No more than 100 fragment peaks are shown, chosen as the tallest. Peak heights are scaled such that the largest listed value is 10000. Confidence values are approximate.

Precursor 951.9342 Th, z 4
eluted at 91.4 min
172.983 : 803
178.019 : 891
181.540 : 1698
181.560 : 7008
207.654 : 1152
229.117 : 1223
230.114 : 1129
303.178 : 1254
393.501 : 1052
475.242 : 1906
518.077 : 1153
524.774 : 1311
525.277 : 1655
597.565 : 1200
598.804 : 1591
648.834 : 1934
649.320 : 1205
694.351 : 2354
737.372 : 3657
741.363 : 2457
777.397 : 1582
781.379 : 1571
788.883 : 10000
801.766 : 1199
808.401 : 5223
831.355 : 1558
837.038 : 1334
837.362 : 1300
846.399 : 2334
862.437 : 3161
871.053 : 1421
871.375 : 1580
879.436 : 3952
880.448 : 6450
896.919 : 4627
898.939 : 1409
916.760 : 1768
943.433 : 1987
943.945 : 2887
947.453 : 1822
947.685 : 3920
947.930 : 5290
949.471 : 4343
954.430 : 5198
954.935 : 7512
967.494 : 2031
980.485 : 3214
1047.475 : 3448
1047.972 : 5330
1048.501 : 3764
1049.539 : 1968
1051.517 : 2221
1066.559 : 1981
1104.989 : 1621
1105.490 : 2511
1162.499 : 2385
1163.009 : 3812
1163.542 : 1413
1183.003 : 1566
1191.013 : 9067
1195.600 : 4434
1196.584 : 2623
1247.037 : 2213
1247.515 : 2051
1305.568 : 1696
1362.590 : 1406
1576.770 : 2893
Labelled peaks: 303.178: y2 | 1576.770: y13 | 788.883: y13 2+ | 846.399: y14 2+ | 896.919: y15 2+ | 954.430: y16 2+ | 1047.475: y17 2+ | 1104.989: y18 2+ | 1162.499: y19 2+ | 1191.013: y20 2+ | 837.038: y21 3+ | 1305.568: y22 2+ | 694.351: b7 | 781.379: b8 | 880.448: b9 | 967.494: b10 | 1066.559: b11 | 1195.600: b12 | 648.834: b13 2+ | 741.363: b15 2+ | 862.437: b9-H2O | 949.471: b10-H2O | 475.242: b10-H2O 2+ | 524.774: b11-H2O 2+ | 947.685: p-NH3 4+ | 229.117: int(VE) | 230.114: int(TQ) | 525.277: b11-H2O 2+ 13C | 947.930: p-NH3 4+ 13C | 954.935: y16 2+ 13C | 1047.972: y17 2+ 13C | 1105.490: y18 2+ 13C | 1163.009: y19 2+ 13C
Likeliest peptide: SVVGHDVSVSVETQGDDWDTDPDFVNDISEKEQR, probability 90%
Molecular formula: C160H242N44O64
Monoisotopic mass: 3803.7034 Da
Error: +1.1 ppm
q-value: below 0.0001
Organism: Mus musculus
Precursor neutral mass: 3803.708 Da
Residues whose order the peaks leave open: S1-V7, P22-E32, Q33-R34

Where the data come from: This one is from Mus musculus. The sample: strain: immortalized bone-marrow-derived macrophages (iBMDM); material: cells; genotype: wild type; treatment: Pam3CSK4 priming then transfected Kdo2-lipid A (double stimulation); time: 6 h priming then 24 h transfection. Cleaved with trypsin. Recorded with HCD fragmentation (instrument: LTQ Orbitrap Elite).